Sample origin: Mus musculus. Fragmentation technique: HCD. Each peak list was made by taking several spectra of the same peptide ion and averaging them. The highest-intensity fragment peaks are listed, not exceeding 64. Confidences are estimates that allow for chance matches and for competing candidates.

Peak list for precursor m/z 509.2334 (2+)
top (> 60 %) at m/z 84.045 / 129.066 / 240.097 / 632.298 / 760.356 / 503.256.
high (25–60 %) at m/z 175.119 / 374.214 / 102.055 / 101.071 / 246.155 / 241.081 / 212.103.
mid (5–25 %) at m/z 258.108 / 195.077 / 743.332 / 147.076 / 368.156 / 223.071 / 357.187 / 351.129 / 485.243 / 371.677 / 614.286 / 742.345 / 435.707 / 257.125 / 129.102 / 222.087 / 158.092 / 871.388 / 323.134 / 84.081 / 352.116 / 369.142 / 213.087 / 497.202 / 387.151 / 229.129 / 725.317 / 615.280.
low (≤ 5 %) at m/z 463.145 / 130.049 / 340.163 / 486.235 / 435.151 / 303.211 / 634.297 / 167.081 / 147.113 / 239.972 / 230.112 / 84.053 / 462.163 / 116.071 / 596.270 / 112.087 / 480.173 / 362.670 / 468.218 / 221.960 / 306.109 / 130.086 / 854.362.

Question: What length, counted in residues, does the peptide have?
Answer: Residues: 8.

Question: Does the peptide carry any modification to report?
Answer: None.

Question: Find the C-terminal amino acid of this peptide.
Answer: R, arginine.

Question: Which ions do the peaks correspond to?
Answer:
175.119 → y1
246.155 → y2
374.214 → y3
503.256 → y4
632.298 → y5
760.356 → y6
258.108 → b2
158.092 → y1-NH3
229.129 → y2-NH3
357.187 → y3-NH3
485.243 → y4-H2O
486.235 → y4-NH3
614.286 → y5-H2O
742.345 → y6-H2O
743.332 → y6-NH3
371.677 → y6-H2O++
871.388 → y7-NH3
435.707 → y7-H2O++
240.097 → b2-H2O
241.081 → b2-NH3
368.156 → b3-H2O
369.142 → b3-NH3
497.202 → b4-H2O
102.055 → a1
230.112 → a2
257.125 → internal-QQ
387.151 → internal-QEE
84.045 → immonium E-H2O
101.071 → immonium Q
112.087 → immonium R-NH3
615.280 → y5-H2O iso1

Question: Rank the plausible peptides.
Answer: EQQEEQAR (99%)

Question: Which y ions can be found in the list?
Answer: y1, y2, y3, y4, y5 and y6.

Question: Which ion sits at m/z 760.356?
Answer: m/z 760.356, ion y6, the last 6 residues (QEEQAR), charge 1+.

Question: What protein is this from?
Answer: Laminin subunit beta-1 (Lamb1, P02469), residues 1369 to 1376.

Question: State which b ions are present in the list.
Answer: b2.